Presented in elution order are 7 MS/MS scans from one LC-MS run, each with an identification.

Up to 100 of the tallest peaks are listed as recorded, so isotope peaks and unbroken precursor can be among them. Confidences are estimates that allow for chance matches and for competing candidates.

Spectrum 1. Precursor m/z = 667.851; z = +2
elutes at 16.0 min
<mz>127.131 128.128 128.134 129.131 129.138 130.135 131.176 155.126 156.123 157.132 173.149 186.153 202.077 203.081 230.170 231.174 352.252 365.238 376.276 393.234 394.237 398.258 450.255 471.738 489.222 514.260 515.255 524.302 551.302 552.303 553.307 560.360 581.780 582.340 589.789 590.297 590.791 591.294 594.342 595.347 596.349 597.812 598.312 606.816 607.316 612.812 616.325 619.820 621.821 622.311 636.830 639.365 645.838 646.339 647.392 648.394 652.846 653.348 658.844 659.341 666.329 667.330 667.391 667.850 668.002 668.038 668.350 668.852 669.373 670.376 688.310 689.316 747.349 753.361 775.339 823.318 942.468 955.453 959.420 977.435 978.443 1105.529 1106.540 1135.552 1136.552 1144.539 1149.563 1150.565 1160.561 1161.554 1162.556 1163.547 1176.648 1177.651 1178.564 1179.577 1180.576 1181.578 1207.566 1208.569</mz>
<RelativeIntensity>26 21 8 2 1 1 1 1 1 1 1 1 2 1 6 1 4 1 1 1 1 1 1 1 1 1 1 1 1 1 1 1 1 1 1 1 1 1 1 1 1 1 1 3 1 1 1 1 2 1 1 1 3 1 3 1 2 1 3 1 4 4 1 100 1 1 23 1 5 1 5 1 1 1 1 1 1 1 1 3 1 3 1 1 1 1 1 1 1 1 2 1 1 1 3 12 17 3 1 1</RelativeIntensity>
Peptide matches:
1. [TMT6plex]-YGTDSPSK[TMT6plex] and a sodium ion in place of a proton (+21.982 Da), position not fixed by the fragments, good, 90%
Precursor neutral mass: 1333.687 Da
Assigned peaks: reporter ion = 127.131; reporter ion = 128.128; reporter ion = 128.134; reporter ion = 129.131; reporter ion = 129.138; reporter ion = 130.135; whole tag = 230.170; whole tag isotope = 231.174; a1 = 365.238; y1 = 376.276; b1 = 393.234; b1 isotope = 394.237; b2 = 450.255; y7^2 = 471.738; b3 = 551.302; y3 = 560.360; y4 = 647.392; y4 isotope = 648.394; prec-H2O^2 = 658.844; prec-H2O^2 isotope = 659.341; prec^2 = 667.850; prec^2 isotope = 668.350; prec^2 2nd isotope = 668.852; b4 = 688.310; b4 isotope = 689.316; a5 = 747.349; b5 = 775.339; y7 = 942.468; b7 = 959.420

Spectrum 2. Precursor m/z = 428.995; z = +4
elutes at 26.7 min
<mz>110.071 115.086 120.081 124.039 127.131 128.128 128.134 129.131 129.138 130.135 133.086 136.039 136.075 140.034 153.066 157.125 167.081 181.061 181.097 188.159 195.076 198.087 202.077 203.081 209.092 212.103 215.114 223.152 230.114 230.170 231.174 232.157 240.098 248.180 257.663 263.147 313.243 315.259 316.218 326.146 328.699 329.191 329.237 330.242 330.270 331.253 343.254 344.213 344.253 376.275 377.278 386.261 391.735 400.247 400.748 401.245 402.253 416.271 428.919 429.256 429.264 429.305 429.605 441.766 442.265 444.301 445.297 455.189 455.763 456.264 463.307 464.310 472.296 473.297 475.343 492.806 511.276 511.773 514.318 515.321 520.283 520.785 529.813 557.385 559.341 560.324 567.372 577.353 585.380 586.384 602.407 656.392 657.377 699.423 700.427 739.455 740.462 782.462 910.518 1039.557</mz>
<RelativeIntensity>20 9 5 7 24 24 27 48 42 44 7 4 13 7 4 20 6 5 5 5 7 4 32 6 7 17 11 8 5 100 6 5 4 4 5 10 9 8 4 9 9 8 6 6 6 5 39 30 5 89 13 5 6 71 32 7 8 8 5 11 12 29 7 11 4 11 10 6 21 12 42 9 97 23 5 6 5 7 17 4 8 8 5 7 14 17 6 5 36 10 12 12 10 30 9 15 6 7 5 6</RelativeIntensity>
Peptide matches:
1. [TMT6plex]-LELNT[Dehydrated]QEPNSK[TMT6plex], good, 85%
PTMs: a TMT 6/10/11-plex tag on the N-terminus, dehydration on T5 and a TMT 6/10/11-plex tag on K11 | Explained intensity: 59% | Bond coverage: 10 of 10 | Precursor neutral mass: 1711.951 Da
Assigned peaks: reporter ion = 127.131; reporter ion = 128.128; reporter ion = 128.134; reporter ion = 129.131; reporter ion = 129.138; reporter ion = 130.135; NT[Dehydrated] internal = 198.087; T[Dehydrated]Q internal = 212.103; y2-H2O^2 = 223.152; whole tag = 230.170; whole tag isotope = 231.174; y2^2 = 232.157; a1 = 315.259; NT[Dehydrated]Q internal = 326.146; y4-H2O^2 = 328.699; y4-NH3^2 = 329.191; b1 = 343.254; y1 = 376.275; y1 isotope = 377.278; a2 = 444.301; y2-H2O = 445.297; NT[Dehydrated]QE internal = 455.189; y2 = 463.307; y2 isotope = 464.310; b2 = 472.296; b2 isotope = 473.297; a3 = 557.385; y3-H2O = 559.341; y3-NH3 = 560.324; b3-H2O = 567.372; y3 = 577.353; b3 = 585.380; b3 isotope = 586.384; y4-H2O = 656.392; y4-NH3 = 657.377; b4 = 699.423; b4 isotope = 700.427; b5 = 782.462; b6 = 910.518; b7 = 1039.557

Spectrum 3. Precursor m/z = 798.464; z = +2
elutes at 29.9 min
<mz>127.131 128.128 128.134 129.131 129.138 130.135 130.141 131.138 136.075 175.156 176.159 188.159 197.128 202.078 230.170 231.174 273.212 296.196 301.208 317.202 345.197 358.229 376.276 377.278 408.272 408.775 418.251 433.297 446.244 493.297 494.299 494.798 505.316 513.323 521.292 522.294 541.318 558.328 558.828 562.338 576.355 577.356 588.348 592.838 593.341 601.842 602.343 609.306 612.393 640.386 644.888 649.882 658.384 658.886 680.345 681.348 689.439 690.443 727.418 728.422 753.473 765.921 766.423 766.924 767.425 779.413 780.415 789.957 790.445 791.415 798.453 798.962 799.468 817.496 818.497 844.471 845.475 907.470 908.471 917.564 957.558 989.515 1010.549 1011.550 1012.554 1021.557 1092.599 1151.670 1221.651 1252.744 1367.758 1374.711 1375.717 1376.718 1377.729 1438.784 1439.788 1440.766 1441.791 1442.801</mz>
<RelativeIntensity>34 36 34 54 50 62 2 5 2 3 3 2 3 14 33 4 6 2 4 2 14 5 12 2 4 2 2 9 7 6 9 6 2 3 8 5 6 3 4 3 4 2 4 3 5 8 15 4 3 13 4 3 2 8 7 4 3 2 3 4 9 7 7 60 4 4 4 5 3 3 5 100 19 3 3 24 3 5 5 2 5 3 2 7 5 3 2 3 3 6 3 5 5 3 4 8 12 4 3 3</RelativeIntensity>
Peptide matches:
1. [TMT6plex]-SEYAVQLAEK[TMT6plex], good, 90%
PTMs: a TMT 6/10/11-plex tag on the N-terminus and a TMT 6/10/11-plex tag on K10 | Explained intensity: 43% | Bond coverage: 9 of 9 | Precursor neutral mass: 1594.913 Da
Assigned peaks: reporter ion = 127.131; reporter ion = 128.128; reporter ion = 128.134; reporter ion = 129.131; reporter ion = 129.138; reporter ion = 130.135; reporter ion = 130.141; reporter ion = 131.138; immonium Y = 136.075; whole tag = 230.170; whole tag isotope = 231.174; b1 = 317.202; y1 = 376.276; y1 isotope = 377.278; a2 = 418.251; b2 = 446.244; y2 = 505.316; y3 = 576.355; y3 isotope = 577.356; b3 = 609.306; b4 = 680.345; b4 isotope = 681.348; y4 = 689.439; y4 isotope = 690.443; b5 = 779.413; b5 isotope = 780.415; prec^2 = 798.453; y5 = 817.496; y5 isotope = 818.497; b6 = 907.470; b6 isotope = 908.471

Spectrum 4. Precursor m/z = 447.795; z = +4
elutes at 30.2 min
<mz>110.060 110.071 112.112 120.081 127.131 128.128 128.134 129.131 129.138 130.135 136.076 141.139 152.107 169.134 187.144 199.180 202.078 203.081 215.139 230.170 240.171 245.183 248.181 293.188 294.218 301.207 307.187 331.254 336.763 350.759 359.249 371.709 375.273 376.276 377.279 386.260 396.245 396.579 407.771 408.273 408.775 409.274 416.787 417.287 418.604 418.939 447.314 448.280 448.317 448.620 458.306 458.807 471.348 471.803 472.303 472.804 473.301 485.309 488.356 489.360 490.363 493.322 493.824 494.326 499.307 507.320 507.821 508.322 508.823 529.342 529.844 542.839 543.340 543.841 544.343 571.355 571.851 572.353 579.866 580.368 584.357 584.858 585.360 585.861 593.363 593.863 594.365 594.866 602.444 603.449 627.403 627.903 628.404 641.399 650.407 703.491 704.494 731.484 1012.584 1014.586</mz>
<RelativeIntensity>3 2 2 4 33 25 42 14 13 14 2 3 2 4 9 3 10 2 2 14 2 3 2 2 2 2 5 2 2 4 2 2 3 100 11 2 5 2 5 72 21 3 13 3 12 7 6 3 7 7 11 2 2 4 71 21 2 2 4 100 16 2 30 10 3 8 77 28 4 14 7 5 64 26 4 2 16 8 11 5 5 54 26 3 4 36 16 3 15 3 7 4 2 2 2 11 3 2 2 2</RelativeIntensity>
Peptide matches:
1. [TMT6plex]-K[TMT6plex]LDQAATIIK[TMT6plex], firm, 99%
PTMs: a TMT 6/10/11-plex tag on the N-terminus, a TMT 6/10/11-plex tag on K1 and a TMT 6/10/11-plex tag on K10 | Explained intensity: 76% | Bond coverage: 9 of 9 | Precursor neutral mass: 1787.151 Da
Assigned peaks: reporter ion = 127.131; reporter ion = 128.128; reporter ion = 128.134; reporter ion = 129.131; reporter ion = 129.138; reporter ion = 130.135; TI-CO internal = 187.144; TI internal = 215.139; whole tag = 230.170; y2^2 = 245.183; b1^2 = 294.218; b2^2 = 350.759; y1-NH3 = 359.249; y1 = 376.276; y1 isotope = 377.279; b3^2 = 408.273; b3^2 isotope = 408.775; b3^2 2nd isotope = 409.274; y2-H2O = 471.348; b4^2 = 472.303; b4^2 isotope = 472.804; y2 = 489.360; y2 isotope = 490.363; b5-NH3^2 = 499.307; b5^2 = 507.821; b5^2 isotope = 508.322; b5^2 2nd isotope = 508.823; b6^2 = 543.340; b6^2 isotope = 543.841; b6^2 2nd isotope = 544.343; b7-H2O^2 = 584.858; b7-H2O^2 isotope = 585.360; b7-H2O^2 2nd isotope = 585.861; b7^2 = 593.863; b7^2 isotope = 594.365; b7^2 2nd isotope = 594.866; y3 = 602.444; y3 isotope = 603.449; b8-H2O^2 = 641.399; b8^2 = 650.407; y4 = 703.491; y4 isotope = 704.494

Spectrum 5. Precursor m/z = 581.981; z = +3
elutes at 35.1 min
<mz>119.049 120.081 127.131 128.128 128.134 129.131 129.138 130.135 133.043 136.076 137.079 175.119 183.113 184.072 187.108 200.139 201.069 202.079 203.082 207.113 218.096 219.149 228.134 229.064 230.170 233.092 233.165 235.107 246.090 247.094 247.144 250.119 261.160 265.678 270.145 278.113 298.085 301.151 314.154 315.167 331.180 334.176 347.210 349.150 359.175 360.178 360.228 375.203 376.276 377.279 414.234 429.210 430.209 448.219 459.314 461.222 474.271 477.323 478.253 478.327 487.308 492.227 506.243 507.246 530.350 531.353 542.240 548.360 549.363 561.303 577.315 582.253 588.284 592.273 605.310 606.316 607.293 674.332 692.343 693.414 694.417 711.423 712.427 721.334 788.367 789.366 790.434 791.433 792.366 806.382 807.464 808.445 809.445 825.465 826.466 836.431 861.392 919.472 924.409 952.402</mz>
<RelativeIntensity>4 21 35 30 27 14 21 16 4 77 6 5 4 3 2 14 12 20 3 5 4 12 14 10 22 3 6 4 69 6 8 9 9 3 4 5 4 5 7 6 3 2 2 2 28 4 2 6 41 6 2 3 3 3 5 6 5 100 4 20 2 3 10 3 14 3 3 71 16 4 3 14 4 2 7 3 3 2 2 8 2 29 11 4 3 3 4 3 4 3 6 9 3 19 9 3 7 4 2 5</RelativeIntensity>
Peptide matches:
1. MNIFVSNINYATK[TMT6plex], firm, 99%
PTMs: a TMT 6/10/11-plex tag on K13 | Explained intensity: 85% | Bond coverage: 11 of 12 | Precursor neutral mass: 1742.921 Da
Assigned peaks: immonium F = 120.081; reporter ion = 127.131; reporter ion = 128.128; reporter ion = 128.134; reporter ion = 129.131; reporter ion = 129.138; reporter ion = 130.135; immonium Y = 136.076; immonium Y isotope = 137.079; VS internal = 187.108; NI-CO internal = 200.139; YA-CO internal = 207.113; a2 = 218.096; FV-CO internal = 219.149; NI internal = 228.134; b2-NH3 = 229.064; whole tag = 230.170; IF-CO internal = 233.165; YA internal = 235.107; b2 = 246.090; b2 isotope = 247.094; FV internal = 247.144; NY-CO internal = 250.119; IF internal = 261.160; y3-H2O^2 = 265.678; NY internal = 278.113; VSN internal = 301.151; SNI internal = 315.167; a3 = 331.180; FVS internal = 334.176; y4-H2O^2 = 347.210; NYA internal = 349.150; b3 = 359.175; b3 isotope = 360.178; IFV internal = 360.228; NIF internal = 375.203; y1 = 376.276; y1 isotope = 377.279; VSNI internal = 414.234; SNIN internal = 429.210; FVSN internal = 448.219; y2-H2O = 459.314; NIFV internal = 474.271; y2 = 477.323; y2 isotope = 478.327; b4 = 506.243; b4 isotope = 507.246; y3-H2O = 530.350; y3-H2O isotope = 531.353; y3 = 548.360; y3 isotope = 549.363; a5 = 577.315; b5-NH3 = 588.284; b5 = 605.310; b5 isotope = 606.316; b6-H2O = 674.332; b6 = 692.343; y4-H2O = 693.414; y4-H2O isotope = 694.417; y4 = 711.423; y4 isotope = 712.427; b7-NH3 = 789.366; b7 = 806.382; y5-NH3 = 808.445; y5-NH3 isotope = 809.445; y5 = 825.465; y5 isotope = 826.466; b8 = 919.472

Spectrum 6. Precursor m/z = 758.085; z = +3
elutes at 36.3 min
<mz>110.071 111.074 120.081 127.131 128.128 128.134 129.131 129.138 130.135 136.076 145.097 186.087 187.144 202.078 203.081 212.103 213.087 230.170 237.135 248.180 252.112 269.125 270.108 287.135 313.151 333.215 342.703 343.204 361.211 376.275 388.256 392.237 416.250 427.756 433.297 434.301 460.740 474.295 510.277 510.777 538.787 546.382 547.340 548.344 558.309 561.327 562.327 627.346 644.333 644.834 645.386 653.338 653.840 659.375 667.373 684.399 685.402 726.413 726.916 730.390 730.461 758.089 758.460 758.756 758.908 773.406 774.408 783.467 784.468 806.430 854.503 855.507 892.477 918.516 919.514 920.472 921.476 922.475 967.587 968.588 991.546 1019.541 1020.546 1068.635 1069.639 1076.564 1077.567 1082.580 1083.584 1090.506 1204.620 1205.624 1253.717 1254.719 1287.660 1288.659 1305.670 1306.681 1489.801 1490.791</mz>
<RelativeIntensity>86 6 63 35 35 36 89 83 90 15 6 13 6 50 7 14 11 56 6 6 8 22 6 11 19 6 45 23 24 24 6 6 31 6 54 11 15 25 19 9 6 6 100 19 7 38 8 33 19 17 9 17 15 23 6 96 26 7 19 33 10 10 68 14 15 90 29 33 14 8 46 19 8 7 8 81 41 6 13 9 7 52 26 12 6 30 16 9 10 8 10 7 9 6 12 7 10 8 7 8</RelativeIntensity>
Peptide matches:
1. [TMT6plex]-MISPDFVGQTIAVHNGK[TMT6plex], good, 90%
PTMs: a TMT 6/10/11-plex tag on the N-terminus and a TMT 6/10/11-plex tag on K17 | Explained intensity: 75% | Bond coverage: 15 of 16 | Precursor neutral mass: 2271.233 Da
Assigned peaks: immonium H = 110.071; immonium H isotope = 111.074; immonium F = 120.081; reporter ion = 127.131; reporter ion = 128.128; reporter ion = 128.134; reporter ion = 129.131; reporter ion = 129.138; reporter ion = 130.135; GQ internal = 186.087; PD internal = 213.087; whole tag = 230.170; VH internal = 237.135; GQT-H2O internal = 269.125; GQT internal = 287.135; a1 = 333.215; y4^2 = 342.703; y4^2 isotope = 343.204; b1 = 361.211; y1 = 376.275; y5^2 = 392.237; y6^2 = 427.756; y2 = 433.297; y2 isotope = 434.301; b2 = 474.295; y3 = 547.340; y3 isotope = 548.344; b3 = 561.327; b3 isotope = 562.327; y4-NH3 = 667.373; y4 = 684.399; y4 isotope = 685.402; prec^3 = 758.089; b5 = 773.406; b5 isotope = 774.408; y5 = 783.467; y5 isotope = 784.468; y6 = 854.503; y6 isotope = 855.507; a6 = 892.477; b6 = 920.472; b6 isotope = 921.476; b6 2nd isotope = 922.475; y7 = 967.587; y7 isotope = 968.588; a7 = 991.546; b7 = 1019.541; b7 isotope = 1020.546; y8 = 1068.635; y8 isotope = 1069.639; b8 = 1076.564; b8 isotope = 1077.567; b9 = 1204.620; b9 isotope = 1205.624; y10 = 1253.717; y10 isotope = 1254.719; b10-H2O = 1287.660; b10-H2O isotope = 1288.659; b10 = 1305.670; b10 isotope = 1306.681; b12 = 1489.801

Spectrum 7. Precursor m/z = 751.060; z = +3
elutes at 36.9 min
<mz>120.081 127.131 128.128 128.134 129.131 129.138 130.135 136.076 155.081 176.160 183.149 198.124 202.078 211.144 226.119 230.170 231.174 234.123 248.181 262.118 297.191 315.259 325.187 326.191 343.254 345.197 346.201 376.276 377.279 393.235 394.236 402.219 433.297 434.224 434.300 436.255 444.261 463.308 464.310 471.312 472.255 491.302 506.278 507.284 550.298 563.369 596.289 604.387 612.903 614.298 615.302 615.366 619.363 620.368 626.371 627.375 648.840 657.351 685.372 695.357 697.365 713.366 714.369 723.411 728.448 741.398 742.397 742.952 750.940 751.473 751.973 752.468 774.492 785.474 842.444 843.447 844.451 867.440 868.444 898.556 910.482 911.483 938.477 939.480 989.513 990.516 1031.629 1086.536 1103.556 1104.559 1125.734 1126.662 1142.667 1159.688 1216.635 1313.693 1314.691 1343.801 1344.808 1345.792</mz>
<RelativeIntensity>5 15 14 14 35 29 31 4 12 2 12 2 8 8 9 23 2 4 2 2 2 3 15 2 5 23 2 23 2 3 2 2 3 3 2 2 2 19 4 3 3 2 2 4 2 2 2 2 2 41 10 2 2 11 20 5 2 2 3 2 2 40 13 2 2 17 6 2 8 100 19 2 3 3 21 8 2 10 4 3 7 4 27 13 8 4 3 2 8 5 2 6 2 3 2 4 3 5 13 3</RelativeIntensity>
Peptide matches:
1. [TMT6plex]-N[Deamidated]GPDVPGAPLNFTDYSK[TMT6plex], firm, 99%
PTMs: a TMT 6/10/11-plex tag on the N-terminus, deamidation on N1 and a TMT 6/10/11-plex tag on K17 | Explained intensity: 71% | Bond coverage: 14 of 16 | Precursor neutral mass: 2250.158 Da
Assigned peaks: immonium F = 120.081; reporter ion = 127.131; reporter ion = 128.128; reporter ion = 128.134; reporter ion = 129.131; reporter ion = 129.138; reporter ion = 130.135; immonium Y = 136.076; GP internal = 155.081; PL-CO internal = 183.149; PL internal = 211.144; PGA internal = 226.119; whole tag = 230.170; whole tag isotope = 231.174; NF-CO internal = 234.123; NF internal = 262.118; PLN internal = 325.187; PLN internal isotope = 326.191; b1 = 345.197; b1 isotope = 346.201; y1 = 376.276; y1 isotope = 377.279; b2 = 402.219; PGAPL internal = 436.255; y2 = 463.308; y2 isotope = 464.310; PLNF internal = 472.255; PGAPLN internal = 550.298; b4-H2O = 596.289; b4 = 614.298; b4 isotope = 615.302; y3 = 626.371; y3 isotope = 627.375; y9-NH3^2 = 648.840; y9^2 = 657.351; a5 = 685.372; b5-H2O = 695.357; b5 = 713.366; b5 isotope = 714.369; y4 = 741.398; y4 isotope = 742.397; y5 = 842.444; y5 isotope = 843.447; y5 2nd isotope = 844.451; b7 = 867.440; b7 isotope = 868.444; a8 = 910.482; a8 isotope = 911.483; b8 = 938.477; b8 isotope = 939.480; y6 = 989.513; y6 isotope = 990.516; y7-NH3 = 1086.536; y7 = 1103.556; y7 isotope = 1104.559; y8 = 1216.635; y9 = 1313.693; y9 isotope = 1314.691

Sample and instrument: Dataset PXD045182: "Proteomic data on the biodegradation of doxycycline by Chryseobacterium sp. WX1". Species of origin: Chryseobacterium sp. P567. Conditions of this sample: strain: WX1; material: cells; time: 24 h; medium: doxycycline degradation medium. Protein digestion was performed with trypsin. Fragmentation by HCD; spectra measured on Orbitrap Exploris 480.